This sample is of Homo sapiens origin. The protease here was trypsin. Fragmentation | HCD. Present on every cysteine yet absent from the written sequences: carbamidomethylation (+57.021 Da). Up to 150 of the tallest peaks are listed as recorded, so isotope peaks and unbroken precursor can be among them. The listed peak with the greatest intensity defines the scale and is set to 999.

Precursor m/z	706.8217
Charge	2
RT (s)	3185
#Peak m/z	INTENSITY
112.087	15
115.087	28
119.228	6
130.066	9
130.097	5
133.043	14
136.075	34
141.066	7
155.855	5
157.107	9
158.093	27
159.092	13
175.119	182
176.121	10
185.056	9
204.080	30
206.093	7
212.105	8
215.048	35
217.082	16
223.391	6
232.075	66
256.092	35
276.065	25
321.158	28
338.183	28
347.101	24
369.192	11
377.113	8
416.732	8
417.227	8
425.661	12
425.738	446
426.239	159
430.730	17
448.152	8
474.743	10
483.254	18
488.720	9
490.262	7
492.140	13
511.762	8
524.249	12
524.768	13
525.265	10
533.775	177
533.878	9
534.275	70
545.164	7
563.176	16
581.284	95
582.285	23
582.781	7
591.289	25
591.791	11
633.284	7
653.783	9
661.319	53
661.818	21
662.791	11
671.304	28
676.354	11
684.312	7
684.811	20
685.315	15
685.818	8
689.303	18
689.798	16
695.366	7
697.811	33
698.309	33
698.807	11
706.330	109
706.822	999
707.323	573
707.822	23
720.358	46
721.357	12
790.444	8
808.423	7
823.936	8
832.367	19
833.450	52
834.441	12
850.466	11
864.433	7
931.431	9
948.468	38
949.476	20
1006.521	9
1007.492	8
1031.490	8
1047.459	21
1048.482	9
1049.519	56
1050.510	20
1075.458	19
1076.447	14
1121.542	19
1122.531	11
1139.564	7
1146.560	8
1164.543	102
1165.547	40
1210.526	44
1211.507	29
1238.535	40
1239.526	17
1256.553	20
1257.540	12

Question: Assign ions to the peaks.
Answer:
175.119	y1
338.183	y2
581.284	y4
369.192	y5++
850.466	y6
425.738	y6++
483.254	y7++
533.775	y8++
591.289	y9++
671.304	y10++
232.075	b2
347.101	b3
448.152	b4
563.176	b5
832.367	b7
1075.458	b9
1238.535	b10
157.107	y1-H2O
158.093	y1-NH3
321.158	y2-NH3
720.358	y5-NH3
833.450	y6-NH3
417.227	y6-NH3++
948.468	y7-NH3
1049.519	y8-NH3
524.768	y8-H2O++
1164.543	y9-NH3
662.791	y10-NH3++
545.164	b5-H2O
204.080	a2
1210.526	a10
697.811	parent-H2O++
706.822	parent++
217.082	internal-DT
276.065	internal-CD
377.113	internal-CDT
492.140	internal-CDTD
112.087	imm(R-NH3)
133.043	imm(C(cam))
136.075	imm(Y)
159.092	imm(W)
176.121	y1 M+1
426.239	y6++ M+1
525.265	y8-H2O++ M+1
534.275	y8++ M+1
582.285	y4 M+1
591.791	y9++ M+1
698.309	parent-H2O++ M+1
698.807	parent-H2O++ M+2
707.323	parent++ M+1
707.822	parent++ M+2
721.357	y5-NH3 M+1
949.476	y7-NH3 M+1
1165.547	y9-NH3 M+1

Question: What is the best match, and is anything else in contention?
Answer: ACDTDLRGWYR [99%]

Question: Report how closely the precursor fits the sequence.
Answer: The m/z calculates to 706.8224, so the error is -1.0 ppm.

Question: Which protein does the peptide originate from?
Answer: Uromodulin (UMOD, P07911), residues 194 to 204.

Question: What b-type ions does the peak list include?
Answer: b2, b3, b4, b5, b7, b9 and b10.

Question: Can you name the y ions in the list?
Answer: y1, y2, y4, y5, y6, y7, y8, y9 and y10.